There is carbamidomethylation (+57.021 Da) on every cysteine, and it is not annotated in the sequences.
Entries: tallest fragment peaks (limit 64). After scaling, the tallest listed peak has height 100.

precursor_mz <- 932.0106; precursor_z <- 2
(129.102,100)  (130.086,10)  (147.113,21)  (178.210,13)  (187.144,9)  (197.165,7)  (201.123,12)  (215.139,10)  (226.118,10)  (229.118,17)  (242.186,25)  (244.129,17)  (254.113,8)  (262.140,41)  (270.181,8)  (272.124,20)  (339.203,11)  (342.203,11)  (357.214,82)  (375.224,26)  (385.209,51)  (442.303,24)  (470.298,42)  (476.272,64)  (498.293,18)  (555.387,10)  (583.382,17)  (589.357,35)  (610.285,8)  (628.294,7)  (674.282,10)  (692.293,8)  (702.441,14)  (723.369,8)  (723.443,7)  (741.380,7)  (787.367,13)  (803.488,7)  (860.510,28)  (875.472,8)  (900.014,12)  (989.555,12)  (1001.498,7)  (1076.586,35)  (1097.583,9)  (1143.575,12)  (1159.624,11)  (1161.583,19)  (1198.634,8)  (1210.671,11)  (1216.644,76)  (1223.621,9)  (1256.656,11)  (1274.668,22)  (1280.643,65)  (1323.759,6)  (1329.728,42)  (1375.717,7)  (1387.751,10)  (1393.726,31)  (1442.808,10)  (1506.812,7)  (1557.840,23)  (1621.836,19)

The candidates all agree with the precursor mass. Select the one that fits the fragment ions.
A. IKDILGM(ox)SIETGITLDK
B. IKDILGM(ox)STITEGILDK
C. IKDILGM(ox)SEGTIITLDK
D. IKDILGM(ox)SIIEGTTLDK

IKDILGM(ox)SEGTIITLDK, listed as C.

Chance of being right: 0.99
Peak annotations: 129.10 [y1-H2O], 130.09 [y1-NH3], 147.11 [y1], 187.14 [int. TI-CO], 201.12 [int. DI-CO], 215.14 [int. TI], 229.12 [int. DI], 242.19 [b2], 244.13 [y2-H2O], 262.14 [y2], 339.20 [b3-H2O], 342.20 [int. DIL], 357.21 [b3], 375.22 [y3], 442.30 [a4], 470.30 [b4], 476.27 [y4], 555.39 [a5], 583.38 [b5], 589.36 [y5], 702.44 [y6], 723.44 [b7-CH4SO], 803.49 [y7], 860.51 [y8], 875.47 [y16(2+)], 900.01 [parent-CH4SO(2+)], 989.56 [y9], 1076.59 [y10], 1097.58 [b11-CH4SO], 1143.58 [b11-H2O], 1159.62 [y11-CH4SO], 1161.58 [b11], 1210.67 [b12-CH4SO], 1216.64 [y12-CH4SO], 1223.62 [y11], 1256.66 [b12-H2O], 1274.67 [b12], 1280.64 [y12], 1323.76 [b13-CH4SO], 1329.73 [y13-CH4SO], 1375.72 [y13-H2O], 1387.75 [b13], 1393.73 [y13], 1442.81 [y14-CH4SO], 1506.81 [y14], 1557.84 [y15-CH4SO], 1621.84 [y15]